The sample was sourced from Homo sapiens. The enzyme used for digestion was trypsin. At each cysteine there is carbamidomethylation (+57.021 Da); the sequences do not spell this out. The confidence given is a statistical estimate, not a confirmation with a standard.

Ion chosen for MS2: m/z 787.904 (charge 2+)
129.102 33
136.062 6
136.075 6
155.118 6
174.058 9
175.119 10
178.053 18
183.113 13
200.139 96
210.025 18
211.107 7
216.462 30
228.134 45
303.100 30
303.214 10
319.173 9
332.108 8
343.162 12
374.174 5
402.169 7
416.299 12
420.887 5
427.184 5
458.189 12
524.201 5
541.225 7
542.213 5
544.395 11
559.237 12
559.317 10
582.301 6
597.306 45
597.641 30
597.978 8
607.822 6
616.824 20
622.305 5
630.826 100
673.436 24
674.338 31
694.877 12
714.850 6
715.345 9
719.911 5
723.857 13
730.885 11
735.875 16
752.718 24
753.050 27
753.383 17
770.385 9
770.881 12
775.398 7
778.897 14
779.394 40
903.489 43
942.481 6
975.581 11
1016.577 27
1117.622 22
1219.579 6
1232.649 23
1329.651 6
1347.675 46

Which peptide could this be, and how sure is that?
{"NLDDTIDDEKLRK": 0.99}

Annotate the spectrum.
200.14	a2
1347.68	y11
228.13	b2
903.49	y7
779.39	precursor-NH3^2
129.10	y1-H2O
674.34	y11^2
1016.58	y8
673.44	y5
1232.65	y10
1117.62	y9
616.82	y10^2
778.90	precursor-H2O^2
559.24	b5
416.30	y3
343.16	b3
458.19	b4
544.40	y4
730.89	y12^2
303.21	y2
559.32	y9^2
715.35	b12^2 M+1
332.11	int(DDT)
541.23	b5-H2O
211.11	b2-NH3
714.85	b12^2
607.82	y10-H2O^2
542.21	b5-NH3

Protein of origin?
Polyadenylate-binding protein 4 (PABPC4, Q13310), residues 300 to 312.

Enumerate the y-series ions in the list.
y2, y3, y4, y5, y7, y8, y9, y10, y11 and y12.

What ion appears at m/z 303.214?
The annotation at m/z 303.214 is y2, which stands for the last 2 residues (RK), charge 1+.

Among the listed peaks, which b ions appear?
b2, b3, b4, b5 and b12.